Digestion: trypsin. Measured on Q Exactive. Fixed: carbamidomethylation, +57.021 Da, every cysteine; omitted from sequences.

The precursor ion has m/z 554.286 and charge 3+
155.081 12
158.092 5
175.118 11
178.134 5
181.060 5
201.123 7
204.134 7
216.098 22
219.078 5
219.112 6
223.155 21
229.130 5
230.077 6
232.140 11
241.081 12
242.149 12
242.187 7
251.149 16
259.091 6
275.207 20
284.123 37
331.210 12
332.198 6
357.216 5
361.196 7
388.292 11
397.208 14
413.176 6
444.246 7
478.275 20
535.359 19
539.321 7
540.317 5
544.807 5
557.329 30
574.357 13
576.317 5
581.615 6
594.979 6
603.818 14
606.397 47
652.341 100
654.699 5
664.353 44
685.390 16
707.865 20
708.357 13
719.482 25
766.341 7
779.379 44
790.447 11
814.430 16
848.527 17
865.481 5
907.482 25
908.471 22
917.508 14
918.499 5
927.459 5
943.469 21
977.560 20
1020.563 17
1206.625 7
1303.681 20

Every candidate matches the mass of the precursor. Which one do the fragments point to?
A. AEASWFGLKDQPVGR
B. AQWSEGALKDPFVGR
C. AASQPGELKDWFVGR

Candidate C: AASQPGELKDWFVGR.

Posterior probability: 99%
Matched peaks:
- 158.092: y1-NH3
- 175.118: y1
- 232.140: y2
- 284.123: PGE internal
- 331.210: y3
- 397.208: PGEL internal
- 478.275: y4
- 603.818: y10++
- 652.341: y11++
- 664.353: y5
- 707.865: y12-NH3++
- 779.379: y6
- 907.482: y7
- 1020.563: y8
- 1206.625: y10
- 1303.681: y11
Apparently also in the isolation window: KVESLQEEIAFLKK, 3+, precursor 554.65. Ions: y2 275.207, y3 388.292, b4 444.246, y4 535.359, b5 557.329, y5 606.397, b6 685.390, y6 719.482, b7 814.430, y7 848.527, b8 943.469, y8 977.560